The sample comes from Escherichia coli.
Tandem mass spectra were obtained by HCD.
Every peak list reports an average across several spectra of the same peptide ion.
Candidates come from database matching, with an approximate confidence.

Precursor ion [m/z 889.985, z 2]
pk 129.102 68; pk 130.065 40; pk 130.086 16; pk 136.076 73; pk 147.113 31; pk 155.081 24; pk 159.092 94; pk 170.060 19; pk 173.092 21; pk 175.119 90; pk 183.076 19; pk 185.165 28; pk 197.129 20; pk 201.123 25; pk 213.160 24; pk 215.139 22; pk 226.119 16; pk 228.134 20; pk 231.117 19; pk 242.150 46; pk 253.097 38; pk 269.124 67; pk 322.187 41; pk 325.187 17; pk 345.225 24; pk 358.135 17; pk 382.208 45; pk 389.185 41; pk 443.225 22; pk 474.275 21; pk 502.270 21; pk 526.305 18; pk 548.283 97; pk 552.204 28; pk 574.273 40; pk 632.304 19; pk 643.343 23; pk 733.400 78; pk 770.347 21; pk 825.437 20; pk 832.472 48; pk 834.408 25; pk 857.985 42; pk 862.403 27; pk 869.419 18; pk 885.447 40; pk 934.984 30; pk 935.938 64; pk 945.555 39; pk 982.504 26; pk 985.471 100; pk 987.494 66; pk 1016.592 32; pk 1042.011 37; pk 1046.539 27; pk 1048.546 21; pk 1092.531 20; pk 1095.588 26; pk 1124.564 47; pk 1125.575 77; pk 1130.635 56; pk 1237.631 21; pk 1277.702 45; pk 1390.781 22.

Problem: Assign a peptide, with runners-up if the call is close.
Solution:
- AGLM[Oxidation]LFNALVGKPEFR (confidence 99%)

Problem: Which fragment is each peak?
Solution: 175.119 = y1, 242.150 = b3, 322.187 = y2, 325.187 = b4-CH4SO, 389.185 = b4, 474.275 = a5, 502.270 = b5, 548.283 = y4, 733.400 = y6, 832.472 = y7, 857.985 = precursor-CH4SO²⁺, 945.555 = y8, 1016.592 = y9, 1130.635 = y10, 1277.702 = y11, 1390.781 = y12

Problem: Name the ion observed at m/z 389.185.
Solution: The peak at m/z 389.185 is the ion b4, which here means the first 4 residues (AGLM), charge 1+.